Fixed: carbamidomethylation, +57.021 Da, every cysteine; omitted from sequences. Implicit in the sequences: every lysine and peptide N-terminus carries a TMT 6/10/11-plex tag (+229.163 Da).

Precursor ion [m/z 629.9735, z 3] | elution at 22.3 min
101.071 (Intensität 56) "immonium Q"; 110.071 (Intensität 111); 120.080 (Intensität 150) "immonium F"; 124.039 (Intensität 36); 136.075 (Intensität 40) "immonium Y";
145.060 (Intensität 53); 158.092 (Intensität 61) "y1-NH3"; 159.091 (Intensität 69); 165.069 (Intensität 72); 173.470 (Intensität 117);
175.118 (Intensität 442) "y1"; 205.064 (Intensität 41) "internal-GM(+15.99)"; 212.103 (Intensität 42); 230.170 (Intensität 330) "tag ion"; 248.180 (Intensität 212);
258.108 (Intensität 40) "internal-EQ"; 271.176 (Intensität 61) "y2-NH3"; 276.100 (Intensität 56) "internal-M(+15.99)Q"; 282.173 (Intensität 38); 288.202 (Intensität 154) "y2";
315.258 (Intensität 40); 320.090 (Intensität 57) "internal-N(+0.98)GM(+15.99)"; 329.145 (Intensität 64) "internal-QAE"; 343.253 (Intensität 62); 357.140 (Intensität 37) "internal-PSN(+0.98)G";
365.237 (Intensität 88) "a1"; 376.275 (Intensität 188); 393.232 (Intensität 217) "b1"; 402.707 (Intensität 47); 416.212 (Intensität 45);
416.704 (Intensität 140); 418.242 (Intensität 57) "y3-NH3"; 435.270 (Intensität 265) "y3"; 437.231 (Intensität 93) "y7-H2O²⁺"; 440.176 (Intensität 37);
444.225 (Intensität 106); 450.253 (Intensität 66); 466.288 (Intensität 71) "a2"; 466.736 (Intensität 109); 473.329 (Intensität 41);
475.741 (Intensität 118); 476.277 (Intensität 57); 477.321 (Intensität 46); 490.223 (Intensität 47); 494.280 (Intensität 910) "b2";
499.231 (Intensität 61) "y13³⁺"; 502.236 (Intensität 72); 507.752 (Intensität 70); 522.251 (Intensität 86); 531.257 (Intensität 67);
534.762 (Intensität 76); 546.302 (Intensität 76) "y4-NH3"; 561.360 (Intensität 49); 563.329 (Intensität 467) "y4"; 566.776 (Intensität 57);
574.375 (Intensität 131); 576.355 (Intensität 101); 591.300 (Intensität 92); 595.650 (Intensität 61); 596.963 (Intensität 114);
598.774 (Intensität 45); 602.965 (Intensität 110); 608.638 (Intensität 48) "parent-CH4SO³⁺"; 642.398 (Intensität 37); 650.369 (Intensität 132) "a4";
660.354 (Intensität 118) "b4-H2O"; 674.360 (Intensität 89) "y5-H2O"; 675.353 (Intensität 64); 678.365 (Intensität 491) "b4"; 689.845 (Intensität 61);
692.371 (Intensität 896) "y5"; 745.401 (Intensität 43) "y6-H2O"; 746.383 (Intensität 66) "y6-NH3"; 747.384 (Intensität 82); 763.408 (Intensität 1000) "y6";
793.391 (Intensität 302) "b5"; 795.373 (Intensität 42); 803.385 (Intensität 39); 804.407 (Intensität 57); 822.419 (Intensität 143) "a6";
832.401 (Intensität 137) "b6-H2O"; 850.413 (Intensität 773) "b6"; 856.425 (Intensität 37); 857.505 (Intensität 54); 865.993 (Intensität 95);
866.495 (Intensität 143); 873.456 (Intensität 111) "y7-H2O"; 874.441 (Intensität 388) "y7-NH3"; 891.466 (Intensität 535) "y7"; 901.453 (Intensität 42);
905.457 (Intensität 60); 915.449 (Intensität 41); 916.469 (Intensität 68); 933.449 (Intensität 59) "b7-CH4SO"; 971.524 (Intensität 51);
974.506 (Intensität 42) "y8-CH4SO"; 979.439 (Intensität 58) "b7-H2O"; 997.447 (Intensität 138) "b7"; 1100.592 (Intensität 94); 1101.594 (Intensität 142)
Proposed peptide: YTPSN(+0.98)GM(+15.99)QAEQFLR
Estimated confidence: 0.99
Modifications: deamidation on N5 and oxidation on M7
Calculated monoisotopic mass: 1886.9036 Da
Cleavages seen: 12 of 13
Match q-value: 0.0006
Species: Chaetomium thermophilum

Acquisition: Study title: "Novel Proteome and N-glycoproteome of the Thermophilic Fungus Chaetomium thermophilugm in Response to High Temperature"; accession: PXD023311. In terms of species, the sample is from Thermochaetoides thermophila. The sample: strain: CGMCC 3.17990; material: mycelium; medium: CCM medium; time: 3 days growth; temperature: 30, 50 and 55 °C mixed in one TMT set; fraction: 17. Proteins were cut into peptides with trypsin. For these measurements the instrument was Q Exactive Plus and fragmentation was done by HCD.